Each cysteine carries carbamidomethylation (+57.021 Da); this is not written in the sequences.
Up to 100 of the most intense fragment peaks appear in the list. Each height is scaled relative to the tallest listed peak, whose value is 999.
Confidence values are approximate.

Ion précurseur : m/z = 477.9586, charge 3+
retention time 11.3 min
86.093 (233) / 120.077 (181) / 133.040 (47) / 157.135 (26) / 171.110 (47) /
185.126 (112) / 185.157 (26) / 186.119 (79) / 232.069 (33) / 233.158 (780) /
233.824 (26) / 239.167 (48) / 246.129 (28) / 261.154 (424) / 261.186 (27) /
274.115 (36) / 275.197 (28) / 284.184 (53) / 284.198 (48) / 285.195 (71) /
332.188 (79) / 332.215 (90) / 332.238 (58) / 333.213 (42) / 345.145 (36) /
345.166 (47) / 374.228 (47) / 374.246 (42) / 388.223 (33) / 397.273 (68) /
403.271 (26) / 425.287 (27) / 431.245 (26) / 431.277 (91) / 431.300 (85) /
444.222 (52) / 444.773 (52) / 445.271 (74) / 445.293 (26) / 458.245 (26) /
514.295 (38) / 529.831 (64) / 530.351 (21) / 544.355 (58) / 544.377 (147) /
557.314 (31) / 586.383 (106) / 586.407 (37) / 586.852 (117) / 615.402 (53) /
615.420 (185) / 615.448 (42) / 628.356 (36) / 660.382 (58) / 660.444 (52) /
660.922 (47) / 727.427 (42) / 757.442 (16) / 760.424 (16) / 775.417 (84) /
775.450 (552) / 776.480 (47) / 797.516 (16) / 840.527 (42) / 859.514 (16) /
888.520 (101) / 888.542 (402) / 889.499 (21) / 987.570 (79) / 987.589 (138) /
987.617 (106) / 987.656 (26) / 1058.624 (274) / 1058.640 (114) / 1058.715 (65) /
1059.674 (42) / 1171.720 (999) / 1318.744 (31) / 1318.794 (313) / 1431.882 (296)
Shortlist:
1) LFLAVLCALVGKK, almost certain, 99%
Calculated monoisotopic mass: 1430.8683 Da
Error: -10.0 ppm
Order taken from the database: G11-K13
Annotation: 86.093: a1, 157.135: int. LA-CO, 171.110: int. AV, 185.126: int. LA, 233.158: a2, 261.154: b2, 284.198: int. LAV, 285.195: int. VGK, 332.238: y3, 374.246: b3, 388.223: y7++, 431.300: y4, 444.222: int. AVLC, 444.773: y8++, 445.271: b4, 458.245: int. LCAL, 529.831: y10++, 544.355: b5, 544.377: y5, 586.383: y11++, 615.420: y6, 775.450: y7, 888.520: b8, 888.542: y8, 987.589: y9, 1058.640: y10, 1171.720: y11, 1318.794: y12, 1431.882: precursor

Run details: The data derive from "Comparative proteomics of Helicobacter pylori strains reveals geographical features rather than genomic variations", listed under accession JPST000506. Recorded for this sample: organism: Helicobacter pylori. Protease used: trypsin.